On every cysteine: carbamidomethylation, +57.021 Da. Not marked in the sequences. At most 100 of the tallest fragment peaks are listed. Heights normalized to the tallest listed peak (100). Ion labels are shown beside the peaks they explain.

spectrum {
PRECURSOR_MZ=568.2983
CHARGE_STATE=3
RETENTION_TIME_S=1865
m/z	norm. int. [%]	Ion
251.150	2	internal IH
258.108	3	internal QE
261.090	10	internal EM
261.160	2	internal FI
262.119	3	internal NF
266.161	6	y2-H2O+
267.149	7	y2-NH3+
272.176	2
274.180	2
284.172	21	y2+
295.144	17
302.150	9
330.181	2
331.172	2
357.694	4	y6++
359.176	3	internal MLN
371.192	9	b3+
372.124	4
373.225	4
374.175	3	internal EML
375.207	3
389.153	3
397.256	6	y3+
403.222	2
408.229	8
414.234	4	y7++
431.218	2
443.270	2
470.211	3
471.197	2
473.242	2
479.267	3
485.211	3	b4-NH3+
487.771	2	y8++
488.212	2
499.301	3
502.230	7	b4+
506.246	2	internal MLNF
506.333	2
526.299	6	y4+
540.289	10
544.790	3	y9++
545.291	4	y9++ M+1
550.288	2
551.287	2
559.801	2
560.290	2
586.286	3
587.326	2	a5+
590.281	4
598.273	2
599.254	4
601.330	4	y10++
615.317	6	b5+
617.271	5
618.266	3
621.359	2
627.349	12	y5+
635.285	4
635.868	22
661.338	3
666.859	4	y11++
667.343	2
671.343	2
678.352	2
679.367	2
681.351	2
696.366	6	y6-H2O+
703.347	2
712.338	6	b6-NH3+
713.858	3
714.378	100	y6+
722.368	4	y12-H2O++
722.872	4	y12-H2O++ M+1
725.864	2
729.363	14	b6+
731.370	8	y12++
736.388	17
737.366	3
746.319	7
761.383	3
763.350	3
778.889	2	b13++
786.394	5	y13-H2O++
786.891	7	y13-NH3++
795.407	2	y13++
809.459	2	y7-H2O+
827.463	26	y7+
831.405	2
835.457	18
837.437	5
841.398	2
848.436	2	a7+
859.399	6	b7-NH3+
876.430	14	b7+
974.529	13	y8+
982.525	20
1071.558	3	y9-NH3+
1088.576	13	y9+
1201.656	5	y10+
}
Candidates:
1. LQEMLNFISTEIHK - almost certain, 99%
Mods: none | Monoisotopic mass: 1701.8760 Da | Intensity explained: 61% | Cleavages seen: 13 of 13 | Taxon: Myxococcus xanthus | Precursor neutral mass: 1701.873 Da

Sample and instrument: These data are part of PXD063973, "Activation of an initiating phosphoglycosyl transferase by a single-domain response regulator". Organism of origin: Myxococcus xanthus DK 1622. The sample: strain: DK1622 background; material: cells. Protease: trypsin. Peptides were fragmented with HCD and the spectra were recorded on Orbitrap Exploris 480.